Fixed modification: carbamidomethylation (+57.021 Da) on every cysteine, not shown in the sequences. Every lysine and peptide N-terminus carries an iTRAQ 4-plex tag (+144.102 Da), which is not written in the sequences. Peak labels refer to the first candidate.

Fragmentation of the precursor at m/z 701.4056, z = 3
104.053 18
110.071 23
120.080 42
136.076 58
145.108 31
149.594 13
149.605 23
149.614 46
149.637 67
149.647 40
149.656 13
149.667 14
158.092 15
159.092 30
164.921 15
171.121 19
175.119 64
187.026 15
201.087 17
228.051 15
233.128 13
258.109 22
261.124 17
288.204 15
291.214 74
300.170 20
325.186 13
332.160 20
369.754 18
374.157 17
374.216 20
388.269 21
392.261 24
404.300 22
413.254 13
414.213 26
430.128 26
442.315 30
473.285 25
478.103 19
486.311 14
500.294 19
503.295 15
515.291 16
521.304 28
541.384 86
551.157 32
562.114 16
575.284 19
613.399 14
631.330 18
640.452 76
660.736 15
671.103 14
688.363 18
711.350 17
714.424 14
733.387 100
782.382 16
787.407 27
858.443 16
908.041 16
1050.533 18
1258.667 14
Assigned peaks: y5 at 733.387, b4 at 541.384, b5 at 640.452, y1 at 291.214, immonium Y at 136.076, intact tag at 145.108, b3 at 442.315, y3 at 521.304, y2 at 392.261, internal AEG at 258.109, internal PYA at 332.160, y3-H2O at 503.295
ID: ALIVVPYAEGVIPDETK (confidence 90%)
Chemical formula: C92[13C]6H160N20[15N]2O28
Calculated monoisotopic mass: 2101.1914 Da
Error: +1.7 ppm
Intensity explained: 34%
Backbone bonds with an ion: 7 of 16
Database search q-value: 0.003
From protein: Serine and arginine-rich splicing factor 11 (Srsf11, E9Q6E5)
Protein positions: 132-148
Organism: Mus musculus
Measured neutral mass: 2101.195 Da

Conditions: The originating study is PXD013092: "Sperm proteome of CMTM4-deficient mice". Sampled organism(s): Mus musculus. Experimental condition: material: sperm; itraq mix: Cmtm4 knockout and wild type. Protease for the digest: trypsin. MS/MS acquired on Q Exactive.